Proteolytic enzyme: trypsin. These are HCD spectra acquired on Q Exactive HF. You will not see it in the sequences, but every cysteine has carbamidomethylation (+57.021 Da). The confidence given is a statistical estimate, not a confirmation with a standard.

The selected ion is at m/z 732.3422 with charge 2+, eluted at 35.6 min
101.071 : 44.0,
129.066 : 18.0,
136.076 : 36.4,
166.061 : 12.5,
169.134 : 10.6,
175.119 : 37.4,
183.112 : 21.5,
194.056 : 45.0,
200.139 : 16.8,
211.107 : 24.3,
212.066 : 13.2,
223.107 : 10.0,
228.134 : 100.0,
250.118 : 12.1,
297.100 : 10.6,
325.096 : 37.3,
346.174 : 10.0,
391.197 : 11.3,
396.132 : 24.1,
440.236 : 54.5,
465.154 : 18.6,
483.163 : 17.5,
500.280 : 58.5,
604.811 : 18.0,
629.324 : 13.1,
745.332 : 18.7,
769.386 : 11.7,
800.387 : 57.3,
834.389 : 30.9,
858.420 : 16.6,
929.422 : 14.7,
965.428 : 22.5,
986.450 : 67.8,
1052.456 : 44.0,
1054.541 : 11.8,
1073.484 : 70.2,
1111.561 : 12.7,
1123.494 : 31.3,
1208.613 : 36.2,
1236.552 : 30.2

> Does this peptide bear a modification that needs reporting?
No modifications to list.

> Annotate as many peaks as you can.
- y1, 175.119
- y4, 500.280
- y5, 629.324
- y7, 800.387
- y8, 929.422
- y9, 986.450
- y10, 1073.484
- y11, 1236.552
- b2, 228.134
- b3, 391.197
- b2-NH3, 211.107
- a2, 200.139
- Imm-Y, 136.076

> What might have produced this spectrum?
LNYSGEGNEPVER [secure, 99%]